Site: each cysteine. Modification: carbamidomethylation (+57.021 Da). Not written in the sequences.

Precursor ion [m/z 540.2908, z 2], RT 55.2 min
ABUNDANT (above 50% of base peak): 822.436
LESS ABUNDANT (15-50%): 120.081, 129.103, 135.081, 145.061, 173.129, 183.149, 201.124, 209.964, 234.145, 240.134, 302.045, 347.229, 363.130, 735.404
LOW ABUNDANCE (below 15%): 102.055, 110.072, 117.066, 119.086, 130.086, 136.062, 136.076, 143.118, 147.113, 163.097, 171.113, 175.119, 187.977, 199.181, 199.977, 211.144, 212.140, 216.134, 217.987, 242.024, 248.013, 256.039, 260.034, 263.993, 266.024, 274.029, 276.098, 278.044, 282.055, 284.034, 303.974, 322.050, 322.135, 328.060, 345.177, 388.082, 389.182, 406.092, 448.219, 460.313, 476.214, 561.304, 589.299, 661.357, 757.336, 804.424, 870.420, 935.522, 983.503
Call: GSLSGW[Dioxidation]ILSK (fairly high, 90%)
Modified residues: dioxidation on W6 | Precursor error: +1.1 ppm | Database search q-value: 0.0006 | Protein: Calnexin (Canx, P35564) | Neutral mass: 1078.567 Da
Explained peaks: 147.11 is y1, 234.15 is y2, 347.23 is y3, 460.31 is y4, 735.40 is y6, 822.44 is y7, 935.52 is y8, 145.06 is b2, 345.18 is b4, 129.10 is y1-18, 130.09 is y1-17, 216.13 is y2-18, 661.36 is y5-17, 804.42 is y7-18, 240.13 is b3-18, 117.07 is a2, 363.13 is internal SGW[Dioxidation], 389.18 is internal GW[Dioxidation]I, 476.21 is internal LSGW[Dioxidation]

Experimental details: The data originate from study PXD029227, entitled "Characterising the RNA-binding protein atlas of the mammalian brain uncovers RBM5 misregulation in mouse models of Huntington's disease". The sample analysed here came from Mus musculus. The digestion used trypsin. The fragments were produced by HCD.